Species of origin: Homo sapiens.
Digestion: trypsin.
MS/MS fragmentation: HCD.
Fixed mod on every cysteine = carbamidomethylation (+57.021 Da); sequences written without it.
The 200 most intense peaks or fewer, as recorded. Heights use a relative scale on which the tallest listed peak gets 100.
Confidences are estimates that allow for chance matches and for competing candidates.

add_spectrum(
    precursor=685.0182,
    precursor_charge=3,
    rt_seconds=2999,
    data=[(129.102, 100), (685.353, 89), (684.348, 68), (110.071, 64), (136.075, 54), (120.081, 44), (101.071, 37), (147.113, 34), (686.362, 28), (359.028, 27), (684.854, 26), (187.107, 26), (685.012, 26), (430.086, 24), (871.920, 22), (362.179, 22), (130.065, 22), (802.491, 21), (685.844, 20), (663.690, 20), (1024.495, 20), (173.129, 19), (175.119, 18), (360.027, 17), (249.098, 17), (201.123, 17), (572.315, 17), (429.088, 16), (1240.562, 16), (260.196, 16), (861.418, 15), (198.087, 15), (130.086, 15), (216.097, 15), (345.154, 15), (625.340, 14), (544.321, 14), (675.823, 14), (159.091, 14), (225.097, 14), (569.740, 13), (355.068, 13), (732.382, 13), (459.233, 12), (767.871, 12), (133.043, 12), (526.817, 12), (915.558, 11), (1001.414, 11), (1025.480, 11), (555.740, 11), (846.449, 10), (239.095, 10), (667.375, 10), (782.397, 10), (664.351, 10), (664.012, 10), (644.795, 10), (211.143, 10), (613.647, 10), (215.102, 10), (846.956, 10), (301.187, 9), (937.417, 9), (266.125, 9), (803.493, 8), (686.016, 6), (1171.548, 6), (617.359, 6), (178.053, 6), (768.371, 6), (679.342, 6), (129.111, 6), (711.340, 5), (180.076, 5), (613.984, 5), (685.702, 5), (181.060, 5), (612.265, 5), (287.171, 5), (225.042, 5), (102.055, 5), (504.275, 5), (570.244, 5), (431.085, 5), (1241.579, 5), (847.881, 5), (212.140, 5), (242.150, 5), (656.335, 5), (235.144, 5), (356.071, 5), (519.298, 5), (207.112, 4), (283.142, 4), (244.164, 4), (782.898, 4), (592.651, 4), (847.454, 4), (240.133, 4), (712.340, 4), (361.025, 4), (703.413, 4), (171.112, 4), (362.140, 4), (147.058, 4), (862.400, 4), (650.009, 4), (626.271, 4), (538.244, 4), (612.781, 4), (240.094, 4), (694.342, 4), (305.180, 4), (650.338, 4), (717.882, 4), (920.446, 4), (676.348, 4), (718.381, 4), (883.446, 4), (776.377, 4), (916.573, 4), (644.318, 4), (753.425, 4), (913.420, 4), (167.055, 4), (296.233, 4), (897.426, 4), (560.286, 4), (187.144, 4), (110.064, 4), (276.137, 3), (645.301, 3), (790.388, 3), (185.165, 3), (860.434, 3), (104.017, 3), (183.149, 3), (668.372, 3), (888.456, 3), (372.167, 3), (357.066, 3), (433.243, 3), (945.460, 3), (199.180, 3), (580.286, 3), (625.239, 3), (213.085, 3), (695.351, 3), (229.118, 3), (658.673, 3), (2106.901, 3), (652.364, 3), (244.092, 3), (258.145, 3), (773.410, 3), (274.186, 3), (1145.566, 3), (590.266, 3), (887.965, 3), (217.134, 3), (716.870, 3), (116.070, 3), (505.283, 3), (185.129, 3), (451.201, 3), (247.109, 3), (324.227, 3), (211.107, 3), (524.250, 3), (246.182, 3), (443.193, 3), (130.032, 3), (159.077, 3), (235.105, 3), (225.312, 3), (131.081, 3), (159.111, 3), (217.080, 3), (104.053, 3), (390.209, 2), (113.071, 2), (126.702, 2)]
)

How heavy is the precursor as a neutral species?
2052.033 Da [(m/z − 1.00728) × 3].

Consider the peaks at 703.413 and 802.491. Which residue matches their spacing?
The distance between the peaks is 99.078, which fits the residue mass of valine (V), 99.068.

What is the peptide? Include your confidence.
DVM[+15.9949]KEMGGHHIVALCVLK
How sure: 98%

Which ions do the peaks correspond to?
y1-H2O	129.10
imm(H)	110.07
y1	147.11
a2	187.11
parent³⁺	685.01
y7	802.49
y2	260.20
y1-NH3	130.09
b12²⁺	675.82
b10²⁺	569.74
b14²⁺	767.87
imm(C(cam))	133.04
y9²⁺	526.82
y8	915.56
b9	1001.41
y15²⁺	846.45
y14²⁺	782.40
y16³⁺	613.65
b2	215.10
y15²⁺ M+1	846.96
b9-CH4SO	937.42
y7 M+1	803.49
b14²⁺ M+1	768.37
parent-NH3³⁺	679.34
b13²⁺	711.34
y16³⁺ M+1	613.98
imm(E)	102.06
b10²⁺ M+1	570.24
b15²⁺	847.88
y4	519.30
y14²⁺ M+1	782.90
y15²⁺ M+2	847.45
y6	703.41
b3	362.14
b11²⁺	626.27
y13²⁺	717.88
y13²⁺ M+1	718.38
b16²⁺	897.43
b17-NH3²⁺	945.46
y12²⁺	652.36
y14-H2O²⁺	773.41
imm(M)	104.05